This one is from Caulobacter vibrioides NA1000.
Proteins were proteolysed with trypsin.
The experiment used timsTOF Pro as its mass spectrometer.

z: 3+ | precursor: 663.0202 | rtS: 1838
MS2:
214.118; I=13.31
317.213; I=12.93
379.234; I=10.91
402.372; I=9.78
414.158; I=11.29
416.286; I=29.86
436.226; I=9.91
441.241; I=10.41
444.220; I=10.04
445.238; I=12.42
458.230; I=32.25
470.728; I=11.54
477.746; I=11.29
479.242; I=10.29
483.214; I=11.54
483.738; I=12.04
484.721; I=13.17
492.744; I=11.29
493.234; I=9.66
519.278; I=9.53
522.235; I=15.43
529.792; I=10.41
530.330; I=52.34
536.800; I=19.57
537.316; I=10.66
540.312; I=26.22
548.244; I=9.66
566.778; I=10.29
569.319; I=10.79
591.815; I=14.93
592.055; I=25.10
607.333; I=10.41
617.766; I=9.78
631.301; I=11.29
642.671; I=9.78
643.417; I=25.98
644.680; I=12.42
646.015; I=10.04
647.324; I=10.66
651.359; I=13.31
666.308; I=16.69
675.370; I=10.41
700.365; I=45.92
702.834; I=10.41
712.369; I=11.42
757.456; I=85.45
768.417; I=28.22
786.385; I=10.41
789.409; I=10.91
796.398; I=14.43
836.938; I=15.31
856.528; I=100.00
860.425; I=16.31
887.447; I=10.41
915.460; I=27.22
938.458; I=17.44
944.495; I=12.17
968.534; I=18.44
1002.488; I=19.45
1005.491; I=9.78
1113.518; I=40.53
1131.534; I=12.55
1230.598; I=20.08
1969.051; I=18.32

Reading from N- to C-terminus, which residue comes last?
K, lysine.

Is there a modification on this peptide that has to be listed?
Negative.

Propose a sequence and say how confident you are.
AKGNSIEGGTSEVNLNVVAK
ID confidence: secure, 99%

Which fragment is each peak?
214.118,internal VN
317.213,y3
379.234,y7²⁺
416.286,y4
458.230,b5
492.744,b11-H2O²⁺
493.234,b11-NH3²⁺
530.330,y5
536.800,y10²⁺
607.333,y12-NH3²⁺
643.417,y6
700.365,b7
757.456,y7
786.385,b16²⁺
796.398,b9-H2O
856.528,y8
915.460,b10
968.534,y9-NH3
1002.488,b11
1113.518,b12-H2O
1131.534,b12
1230.598,b13

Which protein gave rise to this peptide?
Acyl-CoA dehydrogenase (CCNA_02128, A0A0H3CB66), residues 373 to 392.